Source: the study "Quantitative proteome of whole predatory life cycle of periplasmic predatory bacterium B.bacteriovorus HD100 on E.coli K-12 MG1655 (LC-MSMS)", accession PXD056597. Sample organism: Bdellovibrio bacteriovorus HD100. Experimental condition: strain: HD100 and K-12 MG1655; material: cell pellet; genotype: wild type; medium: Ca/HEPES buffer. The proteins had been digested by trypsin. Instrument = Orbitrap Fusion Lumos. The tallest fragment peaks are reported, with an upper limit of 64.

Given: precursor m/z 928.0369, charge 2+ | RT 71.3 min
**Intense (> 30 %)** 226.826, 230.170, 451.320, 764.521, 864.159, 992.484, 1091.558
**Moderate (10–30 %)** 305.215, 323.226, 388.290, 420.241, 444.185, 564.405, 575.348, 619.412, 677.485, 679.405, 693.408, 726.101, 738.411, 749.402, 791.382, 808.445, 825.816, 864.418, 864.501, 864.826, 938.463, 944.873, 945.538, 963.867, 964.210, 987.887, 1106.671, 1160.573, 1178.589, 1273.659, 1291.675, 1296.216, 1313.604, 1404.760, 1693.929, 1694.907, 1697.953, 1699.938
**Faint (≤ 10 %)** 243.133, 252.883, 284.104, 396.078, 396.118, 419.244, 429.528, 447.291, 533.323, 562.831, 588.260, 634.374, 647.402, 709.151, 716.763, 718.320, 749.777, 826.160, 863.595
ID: [TMTpro]-DLTDDQVSLIK[TMTpro]
Estimated confidence: confident, 99%
PTMs: a TMTpro tag on the N-terminus and a TMTpro tag on K11 | Precursor mass error: -0.2 ppm | Explained intensity: 37% | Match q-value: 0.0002 | Protein's organism: Bdellovibrio bacteriovorus | Stretches of unproven order: none
Assigned peaks: 451.320 (y1), 764.521 (y4), 1091.558 (b7), 992.484 (b6), 749.402 (b4), 420.241 (b1), 1178.589 (b8), 564.405 (y2), 1404.760 (b10), 305.215 (whole tag), 864.418 (b5), 1106.671 (y7), 1160.573 (b8-H2O), 1291.675 (b9), 1273.659 (b9-H2O), 677.485 (y3), 533.323 (b2), 634.374 (b3), 863.595 (y5)